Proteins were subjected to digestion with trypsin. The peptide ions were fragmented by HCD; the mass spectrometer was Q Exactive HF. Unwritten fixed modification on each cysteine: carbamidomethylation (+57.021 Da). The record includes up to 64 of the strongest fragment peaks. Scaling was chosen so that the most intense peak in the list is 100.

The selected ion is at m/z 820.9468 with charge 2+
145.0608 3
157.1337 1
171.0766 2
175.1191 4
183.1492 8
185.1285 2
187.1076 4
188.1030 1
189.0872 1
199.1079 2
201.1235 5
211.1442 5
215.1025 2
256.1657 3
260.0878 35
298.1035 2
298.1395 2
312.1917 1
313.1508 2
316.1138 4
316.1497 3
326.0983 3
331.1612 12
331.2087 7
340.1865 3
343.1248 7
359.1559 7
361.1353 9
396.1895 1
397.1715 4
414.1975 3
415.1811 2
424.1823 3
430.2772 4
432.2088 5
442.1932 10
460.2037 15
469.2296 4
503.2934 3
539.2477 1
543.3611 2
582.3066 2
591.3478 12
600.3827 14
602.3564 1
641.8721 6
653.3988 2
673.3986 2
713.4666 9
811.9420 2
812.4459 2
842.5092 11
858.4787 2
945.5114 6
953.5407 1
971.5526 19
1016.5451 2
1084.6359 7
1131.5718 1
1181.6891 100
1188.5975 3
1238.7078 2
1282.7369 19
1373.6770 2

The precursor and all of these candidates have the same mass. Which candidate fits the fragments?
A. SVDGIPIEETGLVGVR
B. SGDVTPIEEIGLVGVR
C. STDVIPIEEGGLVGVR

Chosen: B (SGDVTPIEEIGLVGVR).

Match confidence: 99%
Peak identities: 175.1191 -> y1 +R, 331.2087 -> y3 +GV, 430.2772 -> y4 +V, 543.3611 -> y5 +L, 600.3827 -> y6 +G, 713.4666 -> y7 +I, 842.5092 -> y8 +E, 971.5526 -> y9 +E, 1084.6359 -> y10 +I, 1181.6891 -> y11 +P, 591.3478 -> y11++, 1282.7369 -> y12 +T, 641.8721 -> y12++, 145.0608 -> b2 +SG, 260.0878 -> b3 +D, 359.1559 -> b4 +V, 460.2037 -> b5 +T, 953.5407 -> y9-H2O, 442.1932 -> b5-H2O, 539.2477 -> b6-H2O, 331.1612 -> a4, 432.2088 -> a5, 811.9420 -> precursor-H2O++, 183.1492 -> internal PI-CO, 187.1076 -> internal DV-CO, 199.1079 -> internal TP, 201.1235 -> internal VT, 211.1442 -> internal PI, 215.1025 -> internal DV, 256.1657 -> internal VGV, 298.1395 -> internal DVT-H2O, 312.1917 -> internal TPI, 316.1497 -> internal DVT, 340.1865 -> internal PIE, 469.2296 -> internal PIEE, 812.4459 -> precursor-H2O++ isotope